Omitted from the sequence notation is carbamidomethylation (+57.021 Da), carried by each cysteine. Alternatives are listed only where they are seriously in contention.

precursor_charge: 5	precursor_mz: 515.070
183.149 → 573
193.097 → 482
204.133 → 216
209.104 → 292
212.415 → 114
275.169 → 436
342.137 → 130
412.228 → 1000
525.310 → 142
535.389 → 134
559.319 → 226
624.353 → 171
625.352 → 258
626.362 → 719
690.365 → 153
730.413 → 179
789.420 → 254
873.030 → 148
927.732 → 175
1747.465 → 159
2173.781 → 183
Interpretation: MGYKPIQNLSGHSLQQYTIHAGK
Match probability: 0.90
Modified residues: none
Monoisotopic mass: 2570.3064 Da
Explained intensity: 52%
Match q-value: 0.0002
From protein: Methionine aminopeptidase (map, A0A060HI78)
Precursor neutral mass: 2570.314 Da
Order not shown by the fragments: M1-I6, Q7-Q16, G22-K23
Peak identities: y2 204.133 | internal-HA 209.104 | y3 275.169 | y4 412.228 | y5 525.310 | y6 626.362 | b6 690.365 | y7 789.420

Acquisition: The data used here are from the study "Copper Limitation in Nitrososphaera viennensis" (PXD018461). The sample was sourced from Nitrososphaera viennensis EN76. Sample conditions: strain: EN76; material: cells; treatment: copper limitation (TETA chelator); time: 13 days; extract: TRIzol protein extract. enzyme=trypsin. Recorded on Q Exactive Plus. Fragment m/z values are singly charged equivalents where a charge could be assigned, and as recorded otherwise.